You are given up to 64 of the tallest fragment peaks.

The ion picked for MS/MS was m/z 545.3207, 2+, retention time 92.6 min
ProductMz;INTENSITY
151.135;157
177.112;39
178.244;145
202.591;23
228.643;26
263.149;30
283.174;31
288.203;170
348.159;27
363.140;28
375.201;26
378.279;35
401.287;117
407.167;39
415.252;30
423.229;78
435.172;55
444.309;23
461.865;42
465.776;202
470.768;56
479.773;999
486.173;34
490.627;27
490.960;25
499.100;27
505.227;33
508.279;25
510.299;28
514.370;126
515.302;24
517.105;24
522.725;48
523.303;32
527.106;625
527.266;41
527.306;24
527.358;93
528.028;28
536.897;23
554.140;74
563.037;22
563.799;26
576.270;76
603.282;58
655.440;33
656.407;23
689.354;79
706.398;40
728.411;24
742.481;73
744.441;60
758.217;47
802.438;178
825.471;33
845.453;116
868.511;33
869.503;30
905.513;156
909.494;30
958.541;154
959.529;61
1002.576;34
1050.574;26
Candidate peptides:
- VM(+15.99)ESILLRL, probability 0.60
- FEEVALLLR, probability 0.25
More than one sequence is compatible with the scan.
Observed mass: 1088.627 Da
Interpreted peaks, assuming the first:
288.20: y2
348.16: a3
401.29: y3
470.77: b8-H2O^2+
479.77: b8^2+
514.37: y4
576.27: b5
689.35: b6
802.44: b7
958.54: b8

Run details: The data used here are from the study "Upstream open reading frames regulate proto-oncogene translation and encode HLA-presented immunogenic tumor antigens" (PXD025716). Species sampled: Homo sapiens. Experimental condition: material: CD34-enriched hematopoietic progenitor cells from mobilized blood; clinical group: benign (no hematological malignancy); extract: HLA class I peptides (W6/32 immunoaffinity); method: nano-LC-MS/MS, Orbitrap Fusion Lumos, CID, positive. The peptides under study were measured in the absence of a protease digestion step. Fragmented by CID.